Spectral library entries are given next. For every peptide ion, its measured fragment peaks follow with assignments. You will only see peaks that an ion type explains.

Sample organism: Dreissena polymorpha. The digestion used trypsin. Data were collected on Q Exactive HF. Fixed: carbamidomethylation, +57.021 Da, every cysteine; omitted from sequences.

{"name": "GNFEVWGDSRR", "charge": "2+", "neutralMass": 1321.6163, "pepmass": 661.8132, "MZ": [112.087,120.081,159.091,172.071,175.119,277.119,302.116,319.140,388.693,418.251,431.158,438.228,448.181,547.252,573.274,576.281,652.810,759.352,858.429], "RelativeIntensity": [0.234,0.947,0.182,0.494,1.000,0.329,0.512,0.403,0.175,0.426,0.208,0.296,0.377,0.176,0.332,0.235,0.219,0.645,0.257], "assignment": ["Imm-R-NH3","Imm-F","Imm-W","b2+","y1+","int(FE)","b3-NH3+","b3+","y6++","y3+","b4-NH3+","y7++","b4+","b5+","y5-NH3+","y9++","precursor-H2O++","y6-NH3+","y7-NH3+"]}
Est. probability: 99%